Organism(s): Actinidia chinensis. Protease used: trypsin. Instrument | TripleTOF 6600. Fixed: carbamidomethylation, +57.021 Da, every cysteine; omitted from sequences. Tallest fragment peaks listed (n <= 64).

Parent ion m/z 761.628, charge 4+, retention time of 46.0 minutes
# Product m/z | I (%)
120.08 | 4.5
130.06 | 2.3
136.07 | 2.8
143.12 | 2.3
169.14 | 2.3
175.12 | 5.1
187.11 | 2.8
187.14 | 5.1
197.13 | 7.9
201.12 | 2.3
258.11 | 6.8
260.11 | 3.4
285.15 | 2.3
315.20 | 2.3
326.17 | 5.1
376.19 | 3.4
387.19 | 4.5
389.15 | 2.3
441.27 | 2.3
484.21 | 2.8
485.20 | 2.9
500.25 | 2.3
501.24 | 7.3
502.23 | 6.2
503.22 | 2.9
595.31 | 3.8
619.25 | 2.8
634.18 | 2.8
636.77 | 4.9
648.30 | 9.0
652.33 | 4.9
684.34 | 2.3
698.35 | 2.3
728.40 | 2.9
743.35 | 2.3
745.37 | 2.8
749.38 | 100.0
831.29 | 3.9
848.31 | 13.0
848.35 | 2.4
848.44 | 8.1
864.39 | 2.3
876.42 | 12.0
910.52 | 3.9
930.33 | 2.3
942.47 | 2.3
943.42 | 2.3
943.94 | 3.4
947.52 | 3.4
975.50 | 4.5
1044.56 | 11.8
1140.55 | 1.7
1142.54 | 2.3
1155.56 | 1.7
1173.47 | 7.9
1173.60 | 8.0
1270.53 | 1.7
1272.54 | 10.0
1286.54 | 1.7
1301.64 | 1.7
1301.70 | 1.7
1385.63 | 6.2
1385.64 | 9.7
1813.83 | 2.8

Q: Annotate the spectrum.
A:
175.12 y1 +R
595.31 y4 +CFL
652.33 y5 +G
749.38 y6 +P
848.44 y7 +V
947.52 y8 +V
1044.56 y9 +P
1173.60 y10 +E
619.25 b5
848.31 b7 +ND
1173.47 b10 +PLD
1272.54 b11 +V
1385.63 b12 +L
197.13 b2-H2O
831.29 b7-NH3
187.14 a2
258.11 int(QE)
326.17 int(DPL)
389.15 int(MQE)
502.23 int(LMQE)
120.08 imm. F

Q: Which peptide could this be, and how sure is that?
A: TLCEDNDPLDVLILMQEPVVPGCFLR
Certainty: 0.99
Could also be: n/a

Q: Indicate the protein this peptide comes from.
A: inorganic diphosphatase (CEY00_Acc08323, A0A2R6R7H9), residues 99 to 124 (other genes whose proteins hold it: 1).

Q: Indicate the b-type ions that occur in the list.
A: b5, b7, b10, b11 and b12.